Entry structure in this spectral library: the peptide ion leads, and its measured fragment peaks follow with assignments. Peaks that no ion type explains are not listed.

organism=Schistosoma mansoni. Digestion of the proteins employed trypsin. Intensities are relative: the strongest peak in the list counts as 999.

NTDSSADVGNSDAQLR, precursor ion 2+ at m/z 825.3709
175.118; 985 (y1)
216.097; 417 (b2)
288.202; 218 (y2)
487.299; 498 (y4)
651.312; 118 (y13-18^2)
803.407; 146 (y7)
860.423; 718 (y8)
959.487; 999 (y9)
1074.518; 780 (y10)
1145.544; 345 (y11)
1232.585; 246 (y12)
1319.614; 331 (y13)
Certainty: confident

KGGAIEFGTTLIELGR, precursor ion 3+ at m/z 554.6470
120.081; 999 (imm F)
175.119; 300 (y1)
186.088; 42 (int(GGA))
187.144; 86 (int(TL-28))
197.128; 36 (int(TL-18))
199.180; 97 (int(LI-28))
215.114; 73 (y2-17)
215.138; 107 (int(TL))
227.175; 51 (int(LI))
232.139; 70 (y2)
243.133; 99 (int(IE))
328.197; 53 (y3-17)
345.223; 289 (y3)
399.269; 48 (a5)
427.265; 103 (b5)
456.255; 47 (y4-18)
474.267; 502 (y4)
556.310; 255 (b6)
587.351; 692 (y5)
700.435; 278 (y6)
703.373; 77 (b7)
760.404; 96 (b8)
801.479; 140 (y7)
843.431; 97 (b9-18)
962.499; 68 (b10)
Certainty: confident